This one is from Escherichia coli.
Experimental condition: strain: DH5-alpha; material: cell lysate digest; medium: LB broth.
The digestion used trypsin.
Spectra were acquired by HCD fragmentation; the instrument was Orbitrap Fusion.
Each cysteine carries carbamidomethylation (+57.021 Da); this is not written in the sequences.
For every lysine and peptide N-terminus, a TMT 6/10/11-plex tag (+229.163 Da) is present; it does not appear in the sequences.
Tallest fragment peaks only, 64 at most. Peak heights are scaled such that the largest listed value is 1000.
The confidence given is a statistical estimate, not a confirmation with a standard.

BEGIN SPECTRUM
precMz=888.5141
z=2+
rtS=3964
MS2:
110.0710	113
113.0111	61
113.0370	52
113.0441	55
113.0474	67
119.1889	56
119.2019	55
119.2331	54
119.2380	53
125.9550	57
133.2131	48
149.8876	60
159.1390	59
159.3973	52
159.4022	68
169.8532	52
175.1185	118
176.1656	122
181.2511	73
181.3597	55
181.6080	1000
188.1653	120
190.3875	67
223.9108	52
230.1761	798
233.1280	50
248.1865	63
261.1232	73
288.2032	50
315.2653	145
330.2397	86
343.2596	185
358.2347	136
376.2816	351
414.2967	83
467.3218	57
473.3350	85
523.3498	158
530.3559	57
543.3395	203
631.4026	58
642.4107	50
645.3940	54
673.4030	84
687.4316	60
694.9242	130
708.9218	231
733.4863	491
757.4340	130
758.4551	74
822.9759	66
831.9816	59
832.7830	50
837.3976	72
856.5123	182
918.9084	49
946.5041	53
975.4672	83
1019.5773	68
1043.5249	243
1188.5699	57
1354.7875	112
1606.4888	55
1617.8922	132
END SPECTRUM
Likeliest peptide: IAEVDGNDPLFK
ID confidence: 0.99
Modifications: only the fixed ones; Elemental formula: C75[13C]8H132N16[15N]2O24; Mass error: +14.9 ppm; From protein: Bifunctional aspartokinase/homoserine dehydrogenase 1 (thrA, P00561); Position in protein: 759-770; Measured neutral mass: 1775.014 Da
Marked peaks:
- 733.4863: y4
- 376.2816: y1
- 1043.5249: b8
- 543.3395: b3
- 343.2596: b1
- 523.3498: y2
- 315.2653: a1
- 757.4340: b5
- 414.2967: b2
- 1019.5773: y7
- 642.4107: b4